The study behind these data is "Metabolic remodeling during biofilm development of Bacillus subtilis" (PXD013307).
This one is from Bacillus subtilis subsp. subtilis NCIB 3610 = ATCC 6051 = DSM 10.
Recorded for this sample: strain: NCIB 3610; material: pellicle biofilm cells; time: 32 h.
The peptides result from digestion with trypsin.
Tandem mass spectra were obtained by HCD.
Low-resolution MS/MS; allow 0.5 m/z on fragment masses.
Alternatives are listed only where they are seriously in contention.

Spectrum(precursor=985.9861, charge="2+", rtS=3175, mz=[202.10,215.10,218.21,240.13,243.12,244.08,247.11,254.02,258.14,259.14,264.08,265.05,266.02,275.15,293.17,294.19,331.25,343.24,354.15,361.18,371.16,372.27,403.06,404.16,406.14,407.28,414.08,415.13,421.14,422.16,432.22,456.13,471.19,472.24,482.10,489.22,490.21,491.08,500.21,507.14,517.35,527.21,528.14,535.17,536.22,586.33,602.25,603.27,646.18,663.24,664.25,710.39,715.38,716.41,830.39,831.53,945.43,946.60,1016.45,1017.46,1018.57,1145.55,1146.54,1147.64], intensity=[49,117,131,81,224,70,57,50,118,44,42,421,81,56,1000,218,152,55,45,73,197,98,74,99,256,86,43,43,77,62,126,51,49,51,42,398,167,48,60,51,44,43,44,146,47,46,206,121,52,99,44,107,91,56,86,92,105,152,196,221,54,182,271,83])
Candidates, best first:
1) YELEQYEADDIIGTLAK (0.99)
Modifications: none | Chemical formula: C88H135N19O32 | Intensity explained: 54% | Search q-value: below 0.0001 | Protein's organism: Bacillus subtilis | Neutral mass: 1969.958 Da | Order not fixed by the main ion series: Y1-E2, A16-K17
Peak labels: 218.21 [y2+]; 265.05 [a2+]; 275.15 [b2-H2O+]; 293.17 [b2+]; 331.25 [y3+]; 406.14 [b3+]; 407.28 [b3+ 13C]; 432.22 [y4+]; 471.19 [y5-H2O+]; 472.24 [y5-NH3+]; 489.22 [y5+]; 490.21 [y5+ 13C]; 507.14 [a4+]; 535.17 [b4+]; 536.22 [b4+ 13C]; 602.25 [y6+]; 646.18 [b5-NH3+]; 663.24 [b5+]; 664.25 [b5+ 13C]; 715.38 [y7+]; 830.39 [y8+]; 945.43 [y9+]; 1016.45 [y10+]; 1145.55 [y11+]